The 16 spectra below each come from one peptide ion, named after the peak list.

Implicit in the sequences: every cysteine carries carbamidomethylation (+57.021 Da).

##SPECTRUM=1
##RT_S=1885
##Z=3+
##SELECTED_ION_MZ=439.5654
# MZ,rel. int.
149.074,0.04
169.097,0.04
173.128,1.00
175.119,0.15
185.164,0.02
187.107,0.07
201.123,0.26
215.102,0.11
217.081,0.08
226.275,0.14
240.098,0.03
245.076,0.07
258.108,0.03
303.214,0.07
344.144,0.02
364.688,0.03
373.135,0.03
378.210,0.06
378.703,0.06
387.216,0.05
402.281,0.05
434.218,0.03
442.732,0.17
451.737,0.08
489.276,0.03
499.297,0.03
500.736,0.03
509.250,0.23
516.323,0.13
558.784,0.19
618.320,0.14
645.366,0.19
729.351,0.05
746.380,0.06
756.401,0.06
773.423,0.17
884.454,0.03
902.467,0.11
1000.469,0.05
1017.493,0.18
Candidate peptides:
1. SLVDEQENVKR, probability 0.99
Interpreted peaks:
* 173.128 = a2
* 175.119 = y1
* 187.107 = int VD-CO
* 201.123 = b2
* 215.102 = int VD
* 217.081 = int DE-CO
* 240.098 = int EQ-H2O
* 245.076 = int DE
* 258.108 = int EQ
* 303.214 = y2
* 344.144 = int VDE
* 373.135 = int DEQ
* 378.210 = y6-H2O^2+
* 378.703 = y6-NH3^2+
* 387.216 = y6^2+
* 402.281 = y3
* 442.732 = y7-H2O^2+
* 451.737 = y7^2+
* 499.297 = y4-NH3
* 500.736 = y8-NH3^2+
* 509.250 = y8^2+
* 516.323 = y4
* 558.784 = y9^2+
* 645.366 = y5
* 756.401 = y6-NH3
* 773.423 = y6
* 884.454 = y7-H2O
* 902.467 = y7
* 1000.469 = y8-NH3
* 1017.493 = y8

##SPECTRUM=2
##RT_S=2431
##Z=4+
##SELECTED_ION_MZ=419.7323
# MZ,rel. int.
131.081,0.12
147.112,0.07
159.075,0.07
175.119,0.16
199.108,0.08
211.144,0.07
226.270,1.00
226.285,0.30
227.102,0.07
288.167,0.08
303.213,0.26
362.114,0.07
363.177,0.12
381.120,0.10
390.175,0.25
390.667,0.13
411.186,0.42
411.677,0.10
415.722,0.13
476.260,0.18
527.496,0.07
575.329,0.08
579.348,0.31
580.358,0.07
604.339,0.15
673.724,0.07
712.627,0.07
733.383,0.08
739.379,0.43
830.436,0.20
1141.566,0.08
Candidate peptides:
1. ASPQHIVLPESVDKR, probability 0.90
Interpreted peaks:
* 131.081 = a2
* 159.075 = b2
* 175.119 = y1
* 303.213 = y2
* 363.177 = int PQH
* 415.722 = y7^2+
* 476.260 = int PQHI
* 575.329 = int PQHIV
* 604.339 = y5
* 733.383 = y6
* 830.436 = y7

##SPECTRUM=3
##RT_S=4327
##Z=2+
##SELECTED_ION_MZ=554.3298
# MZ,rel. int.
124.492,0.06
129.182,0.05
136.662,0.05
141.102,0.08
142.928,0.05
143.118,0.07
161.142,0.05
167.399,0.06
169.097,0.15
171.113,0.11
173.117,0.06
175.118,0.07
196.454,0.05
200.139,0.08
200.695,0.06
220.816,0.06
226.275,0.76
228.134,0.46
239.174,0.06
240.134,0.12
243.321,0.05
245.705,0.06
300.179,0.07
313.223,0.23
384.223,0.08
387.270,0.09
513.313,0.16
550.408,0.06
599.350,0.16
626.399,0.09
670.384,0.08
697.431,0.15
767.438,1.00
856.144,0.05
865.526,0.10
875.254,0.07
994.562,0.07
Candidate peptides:
1. IGGLPAPDVIR, probability 0.99
Interpreted peaks:
* 141.102 = int PA-CO
* 143.118 = a2
* 169.097 = int PA
* 171.113 = b2
* 175.118 = y1
* 200.139 = a3
* 228.134 = b3
* 300.179 = y5^2+
* 384.223 = y7^2+
* 387.270 = y3
* 599.350 = y5
* 670.384 = y6
* 767.438 = y7
* 994.562 = y10

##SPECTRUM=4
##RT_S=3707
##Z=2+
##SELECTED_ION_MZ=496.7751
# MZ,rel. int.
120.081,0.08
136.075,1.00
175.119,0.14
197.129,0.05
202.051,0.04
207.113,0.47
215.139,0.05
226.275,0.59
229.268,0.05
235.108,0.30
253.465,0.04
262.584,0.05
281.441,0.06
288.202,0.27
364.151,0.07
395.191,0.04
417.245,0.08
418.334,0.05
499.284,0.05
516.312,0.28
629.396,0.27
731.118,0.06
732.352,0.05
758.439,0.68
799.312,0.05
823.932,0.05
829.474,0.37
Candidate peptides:
1. YAEIVEIR, probability 0.99
Interpreted peaks:
* 136.075 = Y immonium
* 175.119 = y1
* 207.113 = a2
* 235.108 = b2
* 288.202 = y2
* 364.151 = b3
* 417.245 = y3
* 499.284 = y4-NH3
* 516.312 = y4
* 629.396 = y5
* 758.439 = y6
* 829.474 = y7

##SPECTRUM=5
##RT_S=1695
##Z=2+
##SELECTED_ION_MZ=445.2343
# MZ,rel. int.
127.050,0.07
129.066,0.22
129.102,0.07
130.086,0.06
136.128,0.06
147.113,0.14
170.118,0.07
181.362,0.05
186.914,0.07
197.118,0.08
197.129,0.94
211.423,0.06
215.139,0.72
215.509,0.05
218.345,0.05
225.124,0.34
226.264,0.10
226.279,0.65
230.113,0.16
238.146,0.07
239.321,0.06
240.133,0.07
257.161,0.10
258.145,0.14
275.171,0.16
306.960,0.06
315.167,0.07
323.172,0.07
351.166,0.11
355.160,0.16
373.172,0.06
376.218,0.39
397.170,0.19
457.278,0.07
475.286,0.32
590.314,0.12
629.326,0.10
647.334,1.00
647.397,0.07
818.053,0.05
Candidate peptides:
1. EIGDVTQK, probability 0.99
Interpreted peaks:
* 129.102 = y1-H2O
* 130.086 = y1-NH3
* 147.113 = y1
* 215.139 = a2
* 225.124 = b2-H2O
* 230.113 = int TQ
* 238.146 = y4^2+
* 257.161 = y2-H2O
* 258.145 = y2-NH3
* 275.171 = y2
* 315.167 = y6-H2O^2+
* 373.172 = int GDVT
* 376.218 = y3
* 397.170 = b4-H2O
* 457.278 = y4-H2O
* 475.286 = y4
* 590.314 = y5
* 629.326 = y6-H2O
* 647.334 = y6

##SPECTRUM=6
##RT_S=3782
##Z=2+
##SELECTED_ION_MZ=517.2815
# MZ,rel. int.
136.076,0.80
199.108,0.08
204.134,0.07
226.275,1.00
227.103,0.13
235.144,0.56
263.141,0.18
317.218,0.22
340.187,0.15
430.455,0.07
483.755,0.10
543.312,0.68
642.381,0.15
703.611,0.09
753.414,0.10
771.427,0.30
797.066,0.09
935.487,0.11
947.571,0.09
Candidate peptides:
1. VYEVPELGK, probability 0.99
Interpreted peaks:
* 136.076 = Y immonium
* 199.108 = int PE-CO
* 204.134 = y2
* 227.103 = int PE
* 235.144 = a2
* 263.141 = b2
* 317.218 = y3
* 340.187 = int PEL
* 543.312 = y5
* 642.381 = y6
* 753.414 = y7-H2O
* 771.427 = y7

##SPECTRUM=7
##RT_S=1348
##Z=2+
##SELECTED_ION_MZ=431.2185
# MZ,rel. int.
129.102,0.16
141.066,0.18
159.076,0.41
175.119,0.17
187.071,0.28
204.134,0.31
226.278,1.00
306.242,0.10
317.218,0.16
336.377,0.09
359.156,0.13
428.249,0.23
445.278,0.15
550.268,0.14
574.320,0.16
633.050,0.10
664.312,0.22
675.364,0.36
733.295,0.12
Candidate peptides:
1. GETEQIGK, probability 0.99
Interpreted peaks:
* 129.102 = y1-H2O
* 159.076 = a2
* 187.071 = b2
* 204.134 = y2
* 317.218 = y3
* 359.156 = int TEQ
* 428.249 = y4-NH3
* 445.278 = y4
* 574.320 = y5
* 675.364 = y6

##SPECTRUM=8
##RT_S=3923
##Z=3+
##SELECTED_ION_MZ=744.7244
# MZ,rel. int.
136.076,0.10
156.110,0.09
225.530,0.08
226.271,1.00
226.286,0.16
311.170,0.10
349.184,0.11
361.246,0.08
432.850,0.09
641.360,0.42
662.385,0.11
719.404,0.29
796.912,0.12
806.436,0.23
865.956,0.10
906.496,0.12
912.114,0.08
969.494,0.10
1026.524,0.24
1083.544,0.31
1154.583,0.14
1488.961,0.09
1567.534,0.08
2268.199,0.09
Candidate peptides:
1. AKEVAAAPPATAAGGYSGPGFTIK, probability 0.90
Interpreted peaks:
* 136.076 = Y immonium
* 311.170 = b3-H2O
* 361.246 = y3
* 641.360 = b7
* 662.385 = y6
* 719.404 = y7
* 806.436 = y8
* 906.496 = b10
* 969.494 = y9
* 1026.524 = y10
* 1083.544 = y11
* 1154.583 = y12

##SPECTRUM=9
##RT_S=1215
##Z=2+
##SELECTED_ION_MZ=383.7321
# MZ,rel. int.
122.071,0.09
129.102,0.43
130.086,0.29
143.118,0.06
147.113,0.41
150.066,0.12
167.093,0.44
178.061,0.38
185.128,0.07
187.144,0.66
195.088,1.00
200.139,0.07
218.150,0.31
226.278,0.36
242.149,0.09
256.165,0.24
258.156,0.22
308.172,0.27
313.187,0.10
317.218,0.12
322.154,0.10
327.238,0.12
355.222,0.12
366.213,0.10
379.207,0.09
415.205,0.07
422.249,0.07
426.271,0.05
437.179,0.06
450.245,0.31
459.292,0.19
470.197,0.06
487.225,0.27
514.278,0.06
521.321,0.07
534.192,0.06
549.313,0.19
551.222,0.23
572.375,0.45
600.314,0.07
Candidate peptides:
1. GHLAAVAK, probability 0.99
Interpreted peaks:
* 129.102 = y1-H2O
* 130.086 = y1-NH3
* 147.113 = y1
* 167.093 = a2
* 185.128 = int LA
* 195.088 = b2
* 200.139 = y2-H2O
* 218.150 = y2
* 242.149 = int AAV
* 256.165 = int LAA
* 308.172 = b3
* 313.187 = int AAVA
* 317.218 = y3
* 355.222 = y7^2+
* 379.207 = b4
* 422.249 = a5
* 450.245 = b5
* 459.292 = y5
* 521.321 = a6
* 549.313 = b6
* 572.375 = y6

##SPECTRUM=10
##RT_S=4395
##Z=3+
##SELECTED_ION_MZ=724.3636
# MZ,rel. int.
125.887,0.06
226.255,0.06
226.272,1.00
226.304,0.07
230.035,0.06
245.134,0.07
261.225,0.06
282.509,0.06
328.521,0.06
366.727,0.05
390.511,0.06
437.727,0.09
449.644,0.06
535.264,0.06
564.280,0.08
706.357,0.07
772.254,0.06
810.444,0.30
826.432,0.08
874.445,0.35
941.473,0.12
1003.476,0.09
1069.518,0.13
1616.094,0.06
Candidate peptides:
1. SDRGPISIDQVEPAAAIM(+15.99)ER, probability 0.90
Interpreted peaks:
* 437.727 = y8^2+
* 535.264 = b10^2+
* 564.280 = y4
* 706.357 = y6
* 810.444 = y8-CH4SO
* 826.432 = b8
* 874.445 = y8
* 941.473 = b9
* 1003.476 = y9
* 1069.518 = b10

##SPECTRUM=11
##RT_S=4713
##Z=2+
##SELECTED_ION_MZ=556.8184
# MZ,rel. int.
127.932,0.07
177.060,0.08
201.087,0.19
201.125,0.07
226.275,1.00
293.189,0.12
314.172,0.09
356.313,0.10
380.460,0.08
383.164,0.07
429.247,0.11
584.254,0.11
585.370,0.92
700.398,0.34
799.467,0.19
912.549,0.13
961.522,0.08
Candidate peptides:
1. EALVDPLLSR, probability 0.90
Interpreted peaks:
* 201.087 = b2
* 201.125 = int LS
* 293.189 = y5^2+
* 314.172 = b3
* 585.370 = y5
* 700.398 = y6
* 799.467 = y7
* 912.549 = y8

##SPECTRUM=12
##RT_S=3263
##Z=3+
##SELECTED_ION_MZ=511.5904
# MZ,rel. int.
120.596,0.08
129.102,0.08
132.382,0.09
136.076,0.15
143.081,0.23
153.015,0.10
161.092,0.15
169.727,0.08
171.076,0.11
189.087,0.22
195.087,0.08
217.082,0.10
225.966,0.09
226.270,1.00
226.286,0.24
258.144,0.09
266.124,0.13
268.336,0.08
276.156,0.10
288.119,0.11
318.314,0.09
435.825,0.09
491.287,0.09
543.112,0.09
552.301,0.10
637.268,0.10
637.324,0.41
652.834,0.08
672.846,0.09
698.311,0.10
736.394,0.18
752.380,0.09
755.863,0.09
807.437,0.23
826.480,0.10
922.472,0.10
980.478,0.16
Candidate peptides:
1. STAGHVEVEAYLEK, probability 0.90
Interpreted peaks:
* 129.102 = y1-H2O
* 136.076 = Y immonium
* 161.092 = a2
* 171.076 = b2-H2O
* 189.087 = b2
* 258.144 = y2-H2O
* 266.124 = int AGH
* 276.156 = y2
* 552.301 = y4
* 637.324 = y11^2+
* 672.846 = y12^2+
* 752.380 = y6
* 980.478 = y8

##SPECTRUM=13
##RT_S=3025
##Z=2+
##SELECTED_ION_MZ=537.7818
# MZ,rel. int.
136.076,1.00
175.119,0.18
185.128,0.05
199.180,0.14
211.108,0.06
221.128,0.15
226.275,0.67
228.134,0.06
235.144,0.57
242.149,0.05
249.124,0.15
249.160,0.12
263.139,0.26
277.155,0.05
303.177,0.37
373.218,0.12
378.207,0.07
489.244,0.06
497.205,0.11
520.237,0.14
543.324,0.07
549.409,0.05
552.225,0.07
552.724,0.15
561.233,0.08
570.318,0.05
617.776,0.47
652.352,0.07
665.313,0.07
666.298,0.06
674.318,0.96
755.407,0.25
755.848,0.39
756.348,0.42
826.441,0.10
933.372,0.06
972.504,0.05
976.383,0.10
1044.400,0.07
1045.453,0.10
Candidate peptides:
1. TFAPDAVPTR, probability 0.90
Interpreted peaks:
* 175.119 = y1
* 221.128 = a2
* 249.124 = b2
* 373.218 = y3
* 378.207 = y7^2+
* 543.324 = y5
* 755.407 = y7
* 826.441 = y8

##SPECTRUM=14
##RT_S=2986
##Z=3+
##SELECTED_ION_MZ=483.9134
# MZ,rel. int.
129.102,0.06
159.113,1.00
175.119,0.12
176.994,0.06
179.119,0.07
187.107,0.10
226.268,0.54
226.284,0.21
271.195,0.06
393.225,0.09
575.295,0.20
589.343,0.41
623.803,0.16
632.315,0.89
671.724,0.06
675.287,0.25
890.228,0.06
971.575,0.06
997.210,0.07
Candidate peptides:
1. SVNGTMRDPVAFR, probability 0.90
Interpreted peaks:
* 159.113 = a2
* 175.119 = y1
* 187.107 = b2
* 393.225 = y3
* 575.295 = y10^2+
* 589.343 = y5
* 623.803 = y11-NH3^2+
* 632.315 = y11^2+

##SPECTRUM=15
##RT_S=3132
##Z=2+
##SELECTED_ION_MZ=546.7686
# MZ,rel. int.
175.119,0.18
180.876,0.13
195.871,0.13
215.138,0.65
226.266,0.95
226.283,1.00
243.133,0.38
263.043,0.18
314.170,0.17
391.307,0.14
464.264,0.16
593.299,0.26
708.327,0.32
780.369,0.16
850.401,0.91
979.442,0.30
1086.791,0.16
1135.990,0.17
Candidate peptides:
1. LEAADEAFAR, probability 0.99
Interpreted peaks:
* 175.119 = y1
* 215.138 = a2
* 243.133 = b2
* 314.170 = b3
* 464.264 = y4
* 593.299 = y5
* 708.327 = y6
* 850.401 = y8
* 979.442 = y9

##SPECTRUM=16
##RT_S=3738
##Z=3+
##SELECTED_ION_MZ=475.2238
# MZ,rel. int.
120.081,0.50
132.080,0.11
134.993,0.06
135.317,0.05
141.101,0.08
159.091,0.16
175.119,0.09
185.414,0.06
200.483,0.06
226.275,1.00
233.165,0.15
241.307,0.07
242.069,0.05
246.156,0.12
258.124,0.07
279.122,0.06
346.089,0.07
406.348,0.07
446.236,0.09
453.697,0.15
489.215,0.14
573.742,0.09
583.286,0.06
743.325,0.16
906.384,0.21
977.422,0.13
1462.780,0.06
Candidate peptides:
1. FLWAYCHAEAR, probability 0.99
Interpreted peaks:
* 120.081 = F immonium
* 159.091 = W immonium
* 175.119 = y1
* 233.165 = a2
* 246.156 = y2
* 258.124 = int WA
* 446.236 = y4
* 453.697 = y7^2+
* 489.215 = y8^2+
* 573.742 = y9-NH3^2+
* 743.325 = y6
* 906.384 = y7
* 977.422 = y8

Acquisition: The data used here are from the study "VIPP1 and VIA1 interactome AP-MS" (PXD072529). Species in the dataset: Synechocystis sp. PCC 6803 and Chlamydomonas reinhardtii. Digitonin lysis, anti-VIPP1 (Protein A Dynabeads) or anti-FLAG M2 immunoprecipitation, SDS-PAGE, in-gel reduction, alkylation and trypsin digestion; nano-LC C18 with Orbitrap Exploris 480 FAIMS DDA or Orbitrap Astral DIA. Digestion of the proteins employed trypsin. Peptide fragmentation: HCD.